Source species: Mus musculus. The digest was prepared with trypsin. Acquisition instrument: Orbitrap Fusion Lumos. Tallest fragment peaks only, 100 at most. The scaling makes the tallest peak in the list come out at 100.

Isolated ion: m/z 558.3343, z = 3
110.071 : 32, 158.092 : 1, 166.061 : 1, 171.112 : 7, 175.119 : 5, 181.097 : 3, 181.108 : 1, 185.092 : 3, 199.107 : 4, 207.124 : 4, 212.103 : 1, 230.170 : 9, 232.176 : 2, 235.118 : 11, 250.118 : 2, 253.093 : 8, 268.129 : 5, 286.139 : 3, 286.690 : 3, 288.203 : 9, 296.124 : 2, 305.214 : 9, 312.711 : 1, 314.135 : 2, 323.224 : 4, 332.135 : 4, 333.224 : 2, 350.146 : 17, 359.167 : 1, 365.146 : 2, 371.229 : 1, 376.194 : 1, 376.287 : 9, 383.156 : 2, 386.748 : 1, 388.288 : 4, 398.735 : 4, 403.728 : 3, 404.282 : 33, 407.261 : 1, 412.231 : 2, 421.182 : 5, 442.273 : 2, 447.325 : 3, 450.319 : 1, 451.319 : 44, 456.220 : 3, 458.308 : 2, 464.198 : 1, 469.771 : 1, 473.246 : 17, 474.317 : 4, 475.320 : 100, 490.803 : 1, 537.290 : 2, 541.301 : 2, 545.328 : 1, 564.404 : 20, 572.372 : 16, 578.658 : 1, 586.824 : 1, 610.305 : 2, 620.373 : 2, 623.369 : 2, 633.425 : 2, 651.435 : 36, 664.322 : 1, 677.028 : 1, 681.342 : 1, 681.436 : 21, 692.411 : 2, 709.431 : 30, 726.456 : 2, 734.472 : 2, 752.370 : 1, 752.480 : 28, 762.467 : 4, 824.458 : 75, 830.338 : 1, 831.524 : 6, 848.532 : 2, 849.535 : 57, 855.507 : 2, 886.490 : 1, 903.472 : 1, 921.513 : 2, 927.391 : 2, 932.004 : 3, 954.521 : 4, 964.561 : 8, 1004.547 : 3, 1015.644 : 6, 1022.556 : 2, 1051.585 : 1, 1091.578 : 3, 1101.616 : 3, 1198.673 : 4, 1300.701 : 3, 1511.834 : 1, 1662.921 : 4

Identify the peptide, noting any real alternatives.
(tmtpro)-VAPHDPTSLK(tmtpro) (99%)

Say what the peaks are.
m/z 475.320: b2
m/z 824.458: b5
m/z 849.535: y5
m/z 451.319: y1
m/z 651.435: y3
m/z 404.282: b1
m/z 110.071: immonium H
m/z 709.431: b4
m/z 752.480: y4
m/z 681.436: a4
m/z 564.404: y2
m/z 350.146: internal-PHD
m/z 572.372: b3
m/z 235.118: internal-PH
m/z 305.214: intact tag
m/z 376.287: a1
m/z 964.561: y6
m/z 253.093: internal-HD
m/z 171.112: internal-PT-CO
m/z 831.524: y5-H2O
m/z 268.129: internal-PTS-H2O
m/z 421.182: internal-APHD
m/z 1198.673: y8
m/z 199.107: internal-PT
m/z 207.124: internal-PH-CO
m/z 286.139: internal-PTS
m/z 1091.578: b8-H2O
m/z 1004.547: b7-H2O
m/z 1101.616: y7
m/z 403.728: b5-H2O++
m/z 447.325: a2
m/z 181.097: internal-PT-H2O
m/z 633.425: y3-H2O
m/z 734.472: y4-H2O
m/z 921.513: b6
m/z 314.135: internal-DPT
m/z 1022.556: b7
m/z 296.124: internal-DPT-H2O

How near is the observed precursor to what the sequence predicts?
Error in ppm: +0.3 (calculated m/z 558.3341).

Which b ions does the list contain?
b1, b2, b3, b4, b5, b6 and b7.